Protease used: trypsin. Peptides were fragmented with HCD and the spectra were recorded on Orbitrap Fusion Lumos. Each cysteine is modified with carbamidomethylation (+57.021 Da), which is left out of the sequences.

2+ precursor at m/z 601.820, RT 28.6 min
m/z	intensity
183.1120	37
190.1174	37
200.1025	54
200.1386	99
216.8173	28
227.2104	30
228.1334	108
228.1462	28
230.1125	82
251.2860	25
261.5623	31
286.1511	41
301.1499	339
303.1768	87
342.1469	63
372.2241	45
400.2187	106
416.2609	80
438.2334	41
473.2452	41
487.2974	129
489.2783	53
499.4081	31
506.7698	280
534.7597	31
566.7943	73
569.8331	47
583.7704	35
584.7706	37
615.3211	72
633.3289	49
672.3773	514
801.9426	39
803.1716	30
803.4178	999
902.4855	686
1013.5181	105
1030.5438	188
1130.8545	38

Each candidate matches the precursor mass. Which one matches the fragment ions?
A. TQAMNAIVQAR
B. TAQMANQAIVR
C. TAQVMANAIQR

Best fit: C
Matched b and y ions stand at 3 for A, 3 for B and 9 for C.

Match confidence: 0.99
Fragment assignments: 803.4178 (y(7)), 902.4855 (y(8)), 672.3773 (y(6)), 301.1499 (b(3)), 1030.5438 (y(9)), 487.2974 (y(4)), 228.1334 (int QV), 400.2187 (b(4)), 1013.5181 (y(9)-NH3), 200.1386 (int QV-CO), 303.1768 (y(2)), 416.2609 (y(3)), 200.1025 (int AQ), 372.2241 (a(4)), 286.1511 (y(2)-NH3)